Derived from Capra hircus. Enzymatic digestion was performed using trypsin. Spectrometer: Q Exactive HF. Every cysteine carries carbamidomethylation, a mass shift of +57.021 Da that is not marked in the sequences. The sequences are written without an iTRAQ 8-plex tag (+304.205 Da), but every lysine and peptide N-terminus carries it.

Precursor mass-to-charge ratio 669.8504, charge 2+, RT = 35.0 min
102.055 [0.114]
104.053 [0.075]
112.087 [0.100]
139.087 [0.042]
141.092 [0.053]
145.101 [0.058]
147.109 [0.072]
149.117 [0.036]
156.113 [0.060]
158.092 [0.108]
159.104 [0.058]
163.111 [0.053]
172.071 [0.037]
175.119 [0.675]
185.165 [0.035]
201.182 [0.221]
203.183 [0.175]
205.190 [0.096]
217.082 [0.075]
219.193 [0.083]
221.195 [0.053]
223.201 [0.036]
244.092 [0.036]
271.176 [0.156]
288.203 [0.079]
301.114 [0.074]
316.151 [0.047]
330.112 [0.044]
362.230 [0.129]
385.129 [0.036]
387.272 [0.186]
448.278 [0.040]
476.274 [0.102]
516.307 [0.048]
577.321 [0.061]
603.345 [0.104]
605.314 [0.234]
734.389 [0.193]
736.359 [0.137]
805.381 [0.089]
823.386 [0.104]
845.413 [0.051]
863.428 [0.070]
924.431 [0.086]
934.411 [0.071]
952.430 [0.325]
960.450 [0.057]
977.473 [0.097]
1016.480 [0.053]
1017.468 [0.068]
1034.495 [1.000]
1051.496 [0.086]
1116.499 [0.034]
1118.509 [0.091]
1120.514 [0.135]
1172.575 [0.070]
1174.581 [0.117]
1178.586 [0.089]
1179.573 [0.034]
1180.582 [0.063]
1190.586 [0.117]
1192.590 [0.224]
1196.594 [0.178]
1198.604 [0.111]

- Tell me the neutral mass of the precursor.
  The value is 1337.686 Da, the product of (m/z − 1.00728) and 2.

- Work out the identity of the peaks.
  175.119: y1, 288.203: y2, 387.272: y3, 516.307: y4, 603.345: y5, 734.389: y6, 863.428: y7, 977.473: y8, 362.230: b1, 476.274: b2, 605.314: b3, 736.359: b4, 823.386: b5, 952.430: b6, 1051.496: b7, 158.092: y1-NH3, 271.176: y2-NH3, 845.413: y7-H2O, 960.450: y8-NH3, 805.381: b5-H2O, 934.411: b6-H2O, 448.278: a2, 577.321: a3, 924.431: a6, 217.082: int. SE, 244.092: int. NE, 316.151: int. SEV, 102.055: E immonium, 104.053: M immonium, 112.087: R-NH3 immonium

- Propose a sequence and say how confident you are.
  GNEMSEVLR 0.99

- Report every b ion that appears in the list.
  b1, b2, b3, b4, b5, b6 and b7.

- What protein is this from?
  V-type proton ATPase catalytic subunit A (ATP6V1A, A0A452FE38), residues 282 to 290.

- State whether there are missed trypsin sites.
  No site was missed.